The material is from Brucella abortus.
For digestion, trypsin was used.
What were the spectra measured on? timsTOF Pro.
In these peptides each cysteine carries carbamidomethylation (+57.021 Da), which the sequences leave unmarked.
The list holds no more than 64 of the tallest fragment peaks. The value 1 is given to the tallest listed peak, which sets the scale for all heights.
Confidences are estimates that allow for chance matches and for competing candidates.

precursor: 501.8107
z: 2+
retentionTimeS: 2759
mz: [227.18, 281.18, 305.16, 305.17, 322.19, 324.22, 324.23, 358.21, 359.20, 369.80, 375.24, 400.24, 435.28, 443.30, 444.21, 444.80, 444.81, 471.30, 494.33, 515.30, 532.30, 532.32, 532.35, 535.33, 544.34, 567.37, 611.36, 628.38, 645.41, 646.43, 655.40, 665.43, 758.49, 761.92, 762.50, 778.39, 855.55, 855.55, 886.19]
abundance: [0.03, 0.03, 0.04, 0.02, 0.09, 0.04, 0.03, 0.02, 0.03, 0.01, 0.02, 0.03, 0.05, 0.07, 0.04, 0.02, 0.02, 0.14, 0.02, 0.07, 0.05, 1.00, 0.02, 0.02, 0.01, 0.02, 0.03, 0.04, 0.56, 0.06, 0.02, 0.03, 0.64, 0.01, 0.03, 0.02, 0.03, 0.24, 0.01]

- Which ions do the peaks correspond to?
  * 305.16 = y2-NH3
* 322.19 = y2
* 435.28 = y3
* 443.30 = a4
* 471.30 = b4
* 515.30 = y4-NH3
* 532.32 = y4
* 628.38 = y5-NH3
* 645.41 = y5
* 758.49 = y6
* 855.55 = y7

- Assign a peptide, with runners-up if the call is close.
  FPLLPLFR 99%